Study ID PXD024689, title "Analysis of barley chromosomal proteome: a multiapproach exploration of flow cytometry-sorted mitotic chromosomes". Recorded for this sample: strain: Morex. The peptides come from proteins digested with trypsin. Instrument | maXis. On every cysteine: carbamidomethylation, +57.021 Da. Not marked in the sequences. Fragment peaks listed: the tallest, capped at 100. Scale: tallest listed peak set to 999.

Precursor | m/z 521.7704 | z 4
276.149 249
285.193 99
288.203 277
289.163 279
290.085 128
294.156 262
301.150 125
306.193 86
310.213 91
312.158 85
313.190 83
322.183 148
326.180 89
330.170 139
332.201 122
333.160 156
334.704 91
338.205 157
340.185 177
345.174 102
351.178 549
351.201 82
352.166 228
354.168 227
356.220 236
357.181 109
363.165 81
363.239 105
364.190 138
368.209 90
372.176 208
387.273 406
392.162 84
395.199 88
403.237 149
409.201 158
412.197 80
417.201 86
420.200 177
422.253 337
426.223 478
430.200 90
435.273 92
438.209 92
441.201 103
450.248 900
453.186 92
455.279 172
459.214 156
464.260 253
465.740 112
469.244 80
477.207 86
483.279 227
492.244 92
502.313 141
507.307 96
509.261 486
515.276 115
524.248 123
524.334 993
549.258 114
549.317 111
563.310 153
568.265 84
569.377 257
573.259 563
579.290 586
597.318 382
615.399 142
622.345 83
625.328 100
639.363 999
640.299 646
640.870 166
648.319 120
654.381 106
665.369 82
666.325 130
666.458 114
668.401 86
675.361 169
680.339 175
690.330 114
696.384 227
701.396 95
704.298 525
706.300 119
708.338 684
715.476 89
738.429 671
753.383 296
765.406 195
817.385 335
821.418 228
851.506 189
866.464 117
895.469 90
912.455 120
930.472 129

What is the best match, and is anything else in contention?
FVVHNVSELELLMM(+15.99)HNR
Confidence in the match: confident
Competing matches: none

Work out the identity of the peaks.
640.30 → y5-CH4SO
573.26 → y4
704.30 → y5
509.26 → y4-CH4SO
426.22 → y3
597.32 → b5
817.39 → y6
753.38 → y6-CH4SO
289.16 → y2
356.22 → LEL internal
821.42 → b14-NH3^2
483.28 → b4
696.38 → b6
354.17 → ELE-H2O internal
372.18 → ELE internal
765.41 → b7-H2O
340.19 → b6-NH3^2
455.28 → a4
409.20 → y6^2
459.21 → SELE internal
330.17 → SEL internal
930.47 → y7
301.15 → NVS internal
912.46 → b8
465.74 → y7^2
625.33 → b11-H2O^2
438.21 → HNVS internal
312.16 → SEL-H2O internal
Probable second peptide in the scan: HGVGVEEIVDHVLR (3+), giving y2 288.20, b3 294.16, b4 351.18, y3 387.27, b5 450.25, y4 524.33, b6 579.29, y5 639.36, b7 708.34, y6 738.43